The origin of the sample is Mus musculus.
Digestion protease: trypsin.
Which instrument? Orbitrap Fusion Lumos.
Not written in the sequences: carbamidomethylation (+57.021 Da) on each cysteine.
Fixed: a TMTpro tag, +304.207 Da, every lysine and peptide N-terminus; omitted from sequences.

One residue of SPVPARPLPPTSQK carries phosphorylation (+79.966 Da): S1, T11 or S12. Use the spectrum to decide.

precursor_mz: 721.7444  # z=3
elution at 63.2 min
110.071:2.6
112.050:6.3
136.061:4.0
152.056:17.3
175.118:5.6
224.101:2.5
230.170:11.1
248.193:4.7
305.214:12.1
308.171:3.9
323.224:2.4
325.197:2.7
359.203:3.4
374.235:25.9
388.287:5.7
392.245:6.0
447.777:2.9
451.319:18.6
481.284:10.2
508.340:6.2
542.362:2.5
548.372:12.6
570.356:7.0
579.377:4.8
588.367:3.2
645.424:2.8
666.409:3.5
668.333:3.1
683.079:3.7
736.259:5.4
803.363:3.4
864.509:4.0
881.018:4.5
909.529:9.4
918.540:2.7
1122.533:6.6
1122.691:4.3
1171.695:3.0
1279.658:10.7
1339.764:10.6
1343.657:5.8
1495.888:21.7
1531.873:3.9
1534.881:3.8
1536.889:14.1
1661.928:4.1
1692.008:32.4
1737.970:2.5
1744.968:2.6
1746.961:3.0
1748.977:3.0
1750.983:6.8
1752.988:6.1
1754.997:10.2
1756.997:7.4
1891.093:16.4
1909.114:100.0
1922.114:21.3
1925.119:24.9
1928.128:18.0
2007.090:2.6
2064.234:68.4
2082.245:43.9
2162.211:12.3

The peptide is S[Phospho]PVPARPLPPTSQK, with the modification on S1. The ions y6++ at 481.284, y11 at 1495.888 and y13 at 1692.008 fit S1 and not T11. Looking at y6++ at 481.284, y11 at 1495.888 and y13 at 1692.008, the match is with S1, not with S12.

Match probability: 99%
Fragment assignments:
mz,ion
451.319,y1
579.377,y2
666.409,y3
864.509,y5
481.284,y6++
1171.695,y8
1495.888,y11
1692.008,y13
668.333,b3
325.197,y3-NH3++
570.356,b3-H3PO4
447.777,b6-H3PO4++
305.214,tag ion